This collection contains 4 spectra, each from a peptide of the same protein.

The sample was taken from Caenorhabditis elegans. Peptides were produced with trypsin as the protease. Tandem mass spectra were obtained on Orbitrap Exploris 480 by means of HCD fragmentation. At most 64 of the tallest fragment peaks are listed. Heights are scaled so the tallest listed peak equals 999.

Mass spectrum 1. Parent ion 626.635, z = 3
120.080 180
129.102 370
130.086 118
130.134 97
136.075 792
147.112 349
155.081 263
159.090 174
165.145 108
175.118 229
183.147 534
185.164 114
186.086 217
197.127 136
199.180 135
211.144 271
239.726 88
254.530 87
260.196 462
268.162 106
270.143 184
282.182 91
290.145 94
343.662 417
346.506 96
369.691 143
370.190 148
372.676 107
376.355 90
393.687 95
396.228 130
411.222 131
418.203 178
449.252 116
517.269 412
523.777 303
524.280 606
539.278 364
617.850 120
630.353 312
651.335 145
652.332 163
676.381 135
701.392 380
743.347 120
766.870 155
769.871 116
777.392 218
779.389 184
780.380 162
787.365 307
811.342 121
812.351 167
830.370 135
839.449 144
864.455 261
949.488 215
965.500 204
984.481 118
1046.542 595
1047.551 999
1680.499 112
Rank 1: ANPSDDAELTYAIVQDR (0.99)
Annotated peaks:
imm(Y)	136.075
y4	517.269
y6	701.392
y5	630.353
y7	864.455
y1	175.118
b2	186.086
y8	965.500
y3	418.203
y2	290.145

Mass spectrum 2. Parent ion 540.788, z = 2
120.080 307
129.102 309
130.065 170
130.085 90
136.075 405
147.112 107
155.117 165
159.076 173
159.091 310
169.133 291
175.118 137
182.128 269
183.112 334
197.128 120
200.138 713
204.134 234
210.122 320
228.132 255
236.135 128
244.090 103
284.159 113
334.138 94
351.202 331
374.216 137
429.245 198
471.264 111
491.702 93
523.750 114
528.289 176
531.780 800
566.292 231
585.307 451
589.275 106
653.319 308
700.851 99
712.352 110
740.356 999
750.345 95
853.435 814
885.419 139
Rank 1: QVISSSQFGK (0.99)
Annotated peaks:
y7	740.356
y8	853.435
parent-H2O(2+)	531.780
a2	200.138
y3	351.202
b2-H2O	210.122
y1-H2O	129.102
y6	653.319
imm(F)	120.080
b2	228.132
y2	204.134
y5	566.292
b7-H2O	712.352
y1	147.112
y1-NH3	130.085

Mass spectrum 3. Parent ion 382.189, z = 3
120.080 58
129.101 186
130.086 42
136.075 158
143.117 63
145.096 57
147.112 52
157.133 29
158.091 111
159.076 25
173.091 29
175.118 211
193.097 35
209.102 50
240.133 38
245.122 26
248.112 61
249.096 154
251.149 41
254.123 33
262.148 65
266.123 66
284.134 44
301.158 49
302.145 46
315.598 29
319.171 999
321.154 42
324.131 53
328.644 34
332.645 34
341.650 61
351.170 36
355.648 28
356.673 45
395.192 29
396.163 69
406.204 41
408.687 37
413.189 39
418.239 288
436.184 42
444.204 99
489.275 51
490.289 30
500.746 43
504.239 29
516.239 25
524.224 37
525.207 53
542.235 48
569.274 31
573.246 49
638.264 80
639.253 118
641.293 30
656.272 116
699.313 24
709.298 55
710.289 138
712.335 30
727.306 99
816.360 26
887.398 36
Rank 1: QHFENAVGSR (0.99)
Annotated peaks:
y3	319.171
y4	418.239
y1	175.118
b2-NH3	249.096
b6-NH3	710.289
b5-NH3	639.253
b5	656.272
y1-NH3	158.091
b6	727.306
b5-H2O	638.264
b3-NH3	396.163
b2	266.123
y2	262.148
b2-H2O	248.112
imm(F)	120.080
b6-H2O	709.298
b4-NH3	525.207
y5	489.275
y3-H2O	301.158
b4	542.235
y3-NH3	302.145
b3	413.189
b4-H2O	524.224
b5(2+)	328.644
b6-NH3(2+)	355.648
y2-NH3	245.122
a6	699.313

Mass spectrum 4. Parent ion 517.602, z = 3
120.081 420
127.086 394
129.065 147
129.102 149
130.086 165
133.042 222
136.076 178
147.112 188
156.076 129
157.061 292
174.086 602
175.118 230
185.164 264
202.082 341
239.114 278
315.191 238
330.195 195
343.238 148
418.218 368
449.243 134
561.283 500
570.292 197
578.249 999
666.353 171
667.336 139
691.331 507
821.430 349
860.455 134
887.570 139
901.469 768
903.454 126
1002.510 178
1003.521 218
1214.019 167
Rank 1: NSPIHTPLLC(+57.02)GWR (0.99)
Annotated peaks:
y4	578.249
y7	901.469
a2	174.086
y5	691.331
y9-H2O(2+)	561.283
y3	418.218
b2	202.082
int(HT)	239.114
y1	175.118
imm(C(cam))	133.042
y8 13C	1003.521
y9(2+)	570.292
y8	1002.510
y11-H2O(2+)	666.353
b8	860.455

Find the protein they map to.
Histone-lysine N-methyltransferase met-2 (met-2, P34544).

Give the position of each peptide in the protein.
QHFENAVGSR (368-377), ANPSDDAELTYAIVQDR (457-473), QVISSSQFGK (523-532), NSPIHTPLLCGWR (837-849).

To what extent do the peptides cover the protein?
4%, that is 50 of 1304 residues.